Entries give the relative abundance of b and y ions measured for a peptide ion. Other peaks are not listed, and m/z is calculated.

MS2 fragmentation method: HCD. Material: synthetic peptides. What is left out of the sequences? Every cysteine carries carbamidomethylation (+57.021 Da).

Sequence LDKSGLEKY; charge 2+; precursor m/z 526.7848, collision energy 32
182.081 81 y1
229.118 28 b2
310.176 82 y2
357.213 15 b3
412.729 68 y7^2+
436.248 9 b8^2+
439.219 20 y3
444.245 20 b4
470.243 57 y8^2+
501.267 21 b5
552.303 7 y4
609.324 34 y5
614.351 28 b6
696.356 100 y6
743.393 43 b7
824.451 61 y7
871.488 14 b8
939.478 66 y8

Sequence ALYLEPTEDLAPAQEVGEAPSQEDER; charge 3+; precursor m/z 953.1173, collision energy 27
175.119 4 y1
185.128 2 b2
304.162 13 y2
348.192 17 b3
419.188 3 y3
430.691 20 y7^2+
461.276 11 b4
466.209 10 y8^2+
590.318 20 b5
763.322 8 y6
821.371 22 y15^2+
856.890 4 y16^2+
860.374 100 y7
917.461 4 b8
931.412 37 y8
1032.488 8 b9
1060.454 14 y9
1117.476 72 y10
1134.517 11 y21^2+
1145.573 10 b10
1216.610 43 b11
1345.587 9 y12
1641.735 11 y15

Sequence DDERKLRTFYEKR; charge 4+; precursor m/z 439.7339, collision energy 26
303.214 67 y2
432.257 67 y3
466.277 67 y10^3+
509.291 100 y11^3+
547.634 67 y12^3+

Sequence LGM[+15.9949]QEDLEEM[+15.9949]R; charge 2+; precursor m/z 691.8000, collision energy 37
171.113 72 b2
175.119 70 y1
318.148 68 b3
322.154 68 y2
446.207 11 b4
451.197 74 y3
469.200 15 y7^2+
575.249 13 b5
580.240 100 y4
690.276 6 b6
693.324 74 y5
803.360 2 b7
808.351 94 y6
937.393 72 y7
1065.452 45 y8
1269.509 4 y10

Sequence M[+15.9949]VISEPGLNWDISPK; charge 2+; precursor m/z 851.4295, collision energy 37
147.113 8 y1
244.166 34 y2
247.111 100 b2
331.198 29 y3
360.195 88 b3
430.219 1 y7^2+
444.282 16 y4
447.227 5 b4
559.309 13 y5
563.798 5 y10^2+
745.388 10 y6
859.431 8 y7
972.515 2 y8
1029.536 4 y9
1126.589 41 y10
1255.632 2 y11
1342.664 9 y12
1455.748 3 y13